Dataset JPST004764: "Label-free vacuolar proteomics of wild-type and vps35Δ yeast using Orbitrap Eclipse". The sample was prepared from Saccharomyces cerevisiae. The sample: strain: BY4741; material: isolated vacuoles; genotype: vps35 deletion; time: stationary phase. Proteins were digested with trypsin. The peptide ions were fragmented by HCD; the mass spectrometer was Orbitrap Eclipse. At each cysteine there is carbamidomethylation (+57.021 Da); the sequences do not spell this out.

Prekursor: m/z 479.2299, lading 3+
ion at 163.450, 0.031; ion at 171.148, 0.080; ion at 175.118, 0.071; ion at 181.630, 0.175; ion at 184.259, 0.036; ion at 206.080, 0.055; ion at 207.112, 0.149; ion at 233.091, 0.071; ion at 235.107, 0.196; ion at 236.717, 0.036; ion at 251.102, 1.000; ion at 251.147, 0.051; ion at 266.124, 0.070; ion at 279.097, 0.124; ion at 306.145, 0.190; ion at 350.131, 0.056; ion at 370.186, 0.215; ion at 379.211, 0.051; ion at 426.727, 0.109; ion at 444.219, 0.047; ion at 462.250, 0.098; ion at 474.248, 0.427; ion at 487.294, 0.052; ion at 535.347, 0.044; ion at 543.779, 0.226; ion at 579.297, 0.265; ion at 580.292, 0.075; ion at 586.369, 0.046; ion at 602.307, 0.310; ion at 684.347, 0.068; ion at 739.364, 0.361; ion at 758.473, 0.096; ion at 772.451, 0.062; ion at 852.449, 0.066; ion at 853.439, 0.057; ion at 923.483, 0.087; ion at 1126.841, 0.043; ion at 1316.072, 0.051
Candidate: DYAYALHQPMAR (0.99)
Modified residues: none
Elemental formula: C64H94N18O18S
Theoretical neutral mass: 1434.6714 Da
Intensity explained: 79%
Cleavages seen: 8 of 11
Protein: Vacuole morphology and inheritance protein 14 (VAC14, Q06708)
Position in protein: 50-61
Protein's organism: Saccharomyces cerevisiae
Neutral mass: 1434.668 Da
Marked peaks: 175.118 -> y1 | 207.112 -> int. YA-CO | 235.107 -> int. YA | 251.102 -> a2 | 251.147 -> int. LH | 266.124 -> int. HQ | 279.097 -> b2 | 306.145 -> int. AYA | 350.131 -> b3 | 370.186 -> y6++ | 379.211 -> int. LHQ | 426.727 -> y7++ | 462.250 -> y8++ | 474.248 -> y4 | 543.779 -> y9++ | 579.297 -> y10++ | 602.307 -> y5 | 739.364 -> y6 | 852.449 -> y7 | 923.483 -> y8